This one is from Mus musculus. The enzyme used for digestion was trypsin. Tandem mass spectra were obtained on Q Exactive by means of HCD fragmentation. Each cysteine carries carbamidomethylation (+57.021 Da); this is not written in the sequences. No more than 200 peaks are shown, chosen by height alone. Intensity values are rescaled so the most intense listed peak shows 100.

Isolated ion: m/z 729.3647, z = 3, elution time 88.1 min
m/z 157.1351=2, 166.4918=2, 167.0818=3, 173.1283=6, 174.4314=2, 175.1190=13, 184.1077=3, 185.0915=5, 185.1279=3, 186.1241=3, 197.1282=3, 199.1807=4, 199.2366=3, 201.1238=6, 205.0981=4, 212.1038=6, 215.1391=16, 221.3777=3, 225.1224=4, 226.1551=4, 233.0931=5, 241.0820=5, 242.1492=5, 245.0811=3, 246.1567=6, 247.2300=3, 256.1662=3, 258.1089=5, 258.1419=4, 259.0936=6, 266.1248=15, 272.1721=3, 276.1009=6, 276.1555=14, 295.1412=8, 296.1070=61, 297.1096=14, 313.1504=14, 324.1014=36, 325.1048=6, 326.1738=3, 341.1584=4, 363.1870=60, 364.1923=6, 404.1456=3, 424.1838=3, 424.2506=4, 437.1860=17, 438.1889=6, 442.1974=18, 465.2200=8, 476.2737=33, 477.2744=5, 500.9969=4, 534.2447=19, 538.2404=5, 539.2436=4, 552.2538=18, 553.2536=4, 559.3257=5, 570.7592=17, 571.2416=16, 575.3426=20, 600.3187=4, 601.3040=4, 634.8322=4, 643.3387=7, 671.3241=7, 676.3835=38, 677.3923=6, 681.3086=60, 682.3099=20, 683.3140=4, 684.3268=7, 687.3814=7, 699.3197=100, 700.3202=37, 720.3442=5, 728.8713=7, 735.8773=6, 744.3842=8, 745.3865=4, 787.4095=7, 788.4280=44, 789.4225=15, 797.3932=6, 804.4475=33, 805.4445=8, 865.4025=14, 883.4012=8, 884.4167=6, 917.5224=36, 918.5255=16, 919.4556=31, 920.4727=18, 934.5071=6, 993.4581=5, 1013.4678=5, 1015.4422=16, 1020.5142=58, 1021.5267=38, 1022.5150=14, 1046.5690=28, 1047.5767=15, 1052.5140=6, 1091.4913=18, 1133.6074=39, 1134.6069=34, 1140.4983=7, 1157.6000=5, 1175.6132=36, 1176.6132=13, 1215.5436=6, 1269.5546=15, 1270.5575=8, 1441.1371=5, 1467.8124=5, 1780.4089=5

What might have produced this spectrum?
HQQASFPSQEELQTVISEK
Posterior probability: 99%

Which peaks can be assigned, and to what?
| m/z | ion |
|---|---|
| 276.1555 | y2 +EK |
| 363.1870 | y3 +S |
| 476.2737 | y4 +I |
| 575.3426 | y5 +V |
| 676.3835 | y6 +T |
| 804.4475 | y7 +Q |
| 917.5224 | y8 +L |
| 1046.5690 | y9 +E |
| 1175.6132 | y10 +E |
| 744.3842 | y13 2+ +PSQ |
| 266.1248 | b2 +HQ |
| 465.2200 | b4 +QA |
| 552.2538 | b5 +S |
| 699.3197 | b6 +F |
| 883.4012 | b8 +PS |
| 1140.4983 | b10 +QE |
| 570.7592 | b10 2+ |
| 1269.5546 | b11 +E |
| 258.1419 | y2-H2O |
| 787.4095 | y7-NH3 |
| 1157.6000 | y10-H2O |
| 643.3387 | y11-H2O 2+ |
| 735.8773 | y13-NH3 2+ |
| 534.2447 | b5-H2O |
| 681.3086 | b6-H2O |
| 341.1584 | b6-H2O 2+ |
| 865.4025 | b8-H2O |
| 993.4581 | b9-H2O |
| 671.3241 | a6 |
| 167.0818 | internal PS-H2O |
| 173.1283 | internal TV-CO |
| 185.0915 | internal PS |
| 201.1238 | internal TV |
| 241.0820 | internal EE-H2O |
| 242.1492 | internal LQ |
| 258.1089 | internal QE |
| 259.0936 | internal EE |
| 295.1412 | internal PSQ-H2O |
| 313.1504 | internal PSQ |
| 364.1923 | y3 iso1 |
| 477.2744 | y4 iso1 |
| 553.2536 | b5 iso1 |
| 677.3923 | y6 iso1 |
| 682.3099 | b6-H2O iso1 |
| 683.3140 | b6-H2O iso2 |
| 700.3202 | b6 iso1 |
| 805.4445 | y7 iso1 |
| 918.5255 | y8 iso1 |
| 1047.5767 | y9 iso1 |
| 1176.6132 | y10 iso1 |
| 1270.5575 | b11 iso1 |
Another precursor seems to contribute: CYLTMTQALEAR [z=2] - y1 175.1190, y2 246.1567, b2 324.1014, b3 437.1860, y6 687.3814, y7 788.4280, y9 1020.5142